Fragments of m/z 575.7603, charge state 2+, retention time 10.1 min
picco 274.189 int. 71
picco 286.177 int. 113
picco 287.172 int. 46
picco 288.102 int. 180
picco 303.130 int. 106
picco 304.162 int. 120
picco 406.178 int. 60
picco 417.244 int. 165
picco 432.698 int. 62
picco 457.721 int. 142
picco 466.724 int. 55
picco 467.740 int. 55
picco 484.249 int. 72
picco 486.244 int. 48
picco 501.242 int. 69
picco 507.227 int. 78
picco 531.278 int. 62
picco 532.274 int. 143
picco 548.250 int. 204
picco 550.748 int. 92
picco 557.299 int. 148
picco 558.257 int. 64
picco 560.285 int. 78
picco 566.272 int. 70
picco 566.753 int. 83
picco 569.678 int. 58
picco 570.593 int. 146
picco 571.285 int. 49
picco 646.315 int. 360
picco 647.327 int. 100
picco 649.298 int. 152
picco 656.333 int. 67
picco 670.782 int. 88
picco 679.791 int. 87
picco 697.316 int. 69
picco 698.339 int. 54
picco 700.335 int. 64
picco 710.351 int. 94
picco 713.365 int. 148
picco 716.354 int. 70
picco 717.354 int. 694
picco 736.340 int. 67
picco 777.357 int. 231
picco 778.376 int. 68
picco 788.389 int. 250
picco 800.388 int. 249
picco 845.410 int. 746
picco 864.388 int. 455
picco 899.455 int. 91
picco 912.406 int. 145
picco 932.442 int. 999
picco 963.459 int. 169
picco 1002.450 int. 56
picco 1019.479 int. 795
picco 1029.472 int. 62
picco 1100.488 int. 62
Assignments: 288.102 = b(3)-H2O | 303.130 = int SSGA | 304.162 = y(2) | 417.244 = y(3) | 457.721 = y(9)-H2O 2+ | 466.724 = y(9) 2+ | 532.274 = y(4) | 566.753 = p-H2O 2+ | 646.315 = y(5) | 717.354 = y(6) | 788.389 = y(7) | 845.410 = y(8) | 932.442 = y(9) | 1002.450 = y(10)-NH3 | 1019.479 = y(10)
Possible identities: {"MSSGAANDIER": 0.99}
Modifications: none | Elemental formula: C44H75N15O19S | Monoisotopic mass: 1149.5084 Da | Precursor mass error: -2.1 ppm | Stretches of unproven order: E10-R11

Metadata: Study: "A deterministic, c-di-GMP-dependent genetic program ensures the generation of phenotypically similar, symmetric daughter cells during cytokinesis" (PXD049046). Species of origin: Myxococcus xanthus. Recorded for this sample: material: cells; treatment: biotin 100 µM and cephalexin 35 µg/ml; time: 4 h; medium: 1% CTT liquid medium; extract: streptavidin enrichment of biotinylated proteins, on-bead tryptic digest. The proteins were cleaved with trypsin. MS instrument: Orbitrap Exploris 480 | fragmentation: HCD.